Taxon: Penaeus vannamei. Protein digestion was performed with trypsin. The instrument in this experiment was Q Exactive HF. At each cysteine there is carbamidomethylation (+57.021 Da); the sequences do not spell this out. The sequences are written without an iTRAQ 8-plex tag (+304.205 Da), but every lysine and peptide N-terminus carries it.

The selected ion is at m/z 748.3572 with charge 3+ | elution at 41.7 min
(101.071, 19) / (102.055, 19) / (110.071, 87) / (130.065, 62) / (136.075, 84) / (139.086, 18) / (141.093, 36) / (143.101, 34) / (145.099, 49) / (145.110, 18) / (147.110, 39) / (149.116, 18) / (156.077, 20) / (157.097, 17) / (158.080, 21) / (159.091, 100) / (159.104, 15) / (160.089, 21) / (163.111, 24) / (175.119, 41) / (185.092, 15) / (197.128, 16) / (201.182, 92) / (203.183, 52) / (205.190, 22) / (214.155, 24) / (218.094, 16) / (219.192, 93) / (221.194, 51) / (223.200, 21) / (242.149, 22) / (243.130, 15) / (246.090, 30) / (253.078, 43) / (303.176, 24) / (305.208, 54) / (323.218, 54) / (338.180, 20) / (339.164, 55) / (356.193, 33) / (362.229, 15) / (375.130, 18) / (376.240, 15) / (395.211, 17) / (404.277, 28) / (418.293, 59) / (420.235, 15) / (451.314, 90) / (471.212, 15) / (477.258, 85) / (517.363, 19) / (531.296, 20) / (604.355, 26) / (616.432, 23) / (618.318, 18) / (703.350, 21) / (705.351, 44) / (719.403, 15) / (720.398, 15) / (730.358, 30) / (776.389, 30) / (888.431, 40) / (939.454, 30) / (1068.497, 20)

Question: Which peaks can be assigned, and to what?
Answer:
101.071 → imm Q
102.055 → imm E
136.075 → imm Y
159.091 → imm W
175.119 → y(1)
303.176 → y(2)
362.229 → b(1)
477.258 → b(2)
531.296 → y(4)
618.318 → y(5)
703.350 → b(4)
705.351 → y(6)
776.389 → y(7)
888.431 → b(6)
939.454 → y(8)
1068.497 → y(9)

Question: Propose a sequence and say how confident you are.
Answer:
1. GDPEGQWTEYASSVEQR - confident

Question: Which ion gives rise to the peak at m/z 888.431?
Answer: The peak at m/z 888.431 is b(6): the first 6 residues (GDPEGQ), charge 1+.

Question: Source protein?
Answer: Protein wntless (C7M84_014569, A0A423ST02), residues 120 to 136.

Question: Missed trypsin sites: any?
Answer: No missed cleavages.